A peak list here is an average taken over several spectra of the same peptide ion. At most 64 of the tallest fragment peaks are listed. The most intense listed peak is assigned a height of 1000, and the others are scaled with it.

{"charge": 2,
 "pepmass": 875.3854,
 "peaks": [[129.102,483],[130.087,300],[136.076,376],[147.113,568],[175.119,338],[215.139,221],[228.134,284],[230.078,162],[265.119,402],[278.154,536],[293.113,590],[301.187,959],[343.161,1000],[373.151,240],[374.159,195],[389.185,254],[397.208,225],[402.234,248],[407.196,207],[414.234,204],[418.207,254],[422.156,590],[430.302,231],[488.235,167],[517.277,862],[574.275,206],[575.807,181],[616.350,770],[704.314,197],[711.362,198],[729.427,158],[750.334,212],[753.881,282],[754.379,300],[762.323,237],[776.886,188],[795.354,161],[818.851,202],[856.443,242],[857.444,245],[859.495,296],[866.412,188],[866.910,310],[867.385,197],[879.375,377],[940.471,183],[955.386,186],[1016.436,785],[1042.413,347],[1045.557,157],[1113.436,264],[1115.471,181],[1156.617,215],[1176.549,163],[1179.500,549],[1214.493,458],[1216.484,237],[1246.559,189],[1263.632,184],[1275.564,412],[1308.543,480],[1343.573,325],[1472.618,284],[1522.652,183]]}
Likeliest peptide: LNDVEYHES(fo)IDEMK, probability 99%
Modifications: formylation on S9 | Chemical formula: C74H112N18O29S | Bond coverage: 12 of 13 | Protein: Bacterioferritin (bfr, P0ABD3) | Protein positions: 40-53 | Residues whose order the peaks leave open: I10-D11
Matched peaks: {"y(1)-H2O": 129.102, "y(1)-NH3": 130.087, "immonium Y": 136.076, "y(1)": 147.113, "b(2)": 228.134, "y(2)": 278.154, "b(3)": 343.161, "y(3)-H2O": 389.185, "y(3)": 407.196, "y(11)²⁺": 704.314, "y(6)": 750.334, "y(13)²⁺": 818.851, "y(7)": 879.375, "y(8)": 1016.436, "b(9)": 1115.471, "y(9)": 1179.500, "y(10)": 1308.543, "b(11)": 1343.573, "b(12)": 1472.618}

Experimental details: The biological material was derived from Escherichia coli. Fragmentation method: HCD.